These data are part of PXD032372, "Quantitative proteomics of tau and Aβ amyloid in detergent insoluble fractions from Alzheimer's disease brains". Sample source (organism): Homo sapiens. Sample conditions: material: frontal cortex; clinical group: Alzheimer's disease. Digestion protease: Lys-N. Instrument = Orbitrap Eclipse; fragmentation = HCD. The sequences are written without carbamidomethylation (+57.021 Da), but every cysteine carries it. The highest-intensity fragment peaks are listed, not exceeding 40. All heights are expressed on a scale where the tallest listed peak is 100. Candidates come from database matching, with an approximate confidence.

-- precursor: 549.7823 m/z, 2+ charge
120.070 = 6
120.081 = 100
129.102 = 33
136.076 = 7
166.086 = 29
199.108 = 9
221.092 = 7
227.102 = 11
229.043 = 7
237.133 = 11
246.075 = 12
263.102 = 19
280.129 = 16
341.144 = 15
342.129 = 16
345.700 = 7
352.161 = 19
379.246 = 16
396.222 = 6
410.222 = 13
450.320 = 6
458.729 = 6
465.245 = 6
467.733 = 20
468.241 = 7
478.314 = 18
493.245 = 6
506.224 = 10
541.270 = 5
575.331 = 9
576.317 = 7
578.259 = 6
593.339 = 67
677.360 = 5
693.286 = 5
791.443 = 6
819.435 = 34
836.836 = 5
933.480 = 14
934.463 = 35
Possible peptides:
* KLHVDPENF, probability 99%
PTMs: none; Formula: C50H75N13O15; Theoretical neutral mass: 1097.5506 Da; Cleavages seen: 6 of 8; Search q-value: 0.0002; Stretches of unproven order: K1-H3
Interpreted peaks:
* 120.081 = imm. F
* 166.086 = y(1)
* 199.108 = PE-28 internal
* 227.102 = PE internal
* 237.133 = HV internal
* 263.102 = y(2)-17
* 280.129 = y(2)
* 341.144 = PEN internal
* 342.129 = DPE internal
* 345.700 = b(6)^2
* 352.161 = HVD internal
* 379.246 = b(3)
* 410.222 = b(7)^2
* 450.320 = a(4)
* 458.729 = b(8)-17^2
* 465.245 = LHVD internal
* 478.314 = b(4)
* 506.224 = y(4)
* 541.270 = precursor-17^2
* 575.331 = b(5)-18
* 576.317 = b(5)-17
* 593.339 = b(5)
* 791.443 = a(7)
* 819.435 = b(7)
* 933.480 = b(8)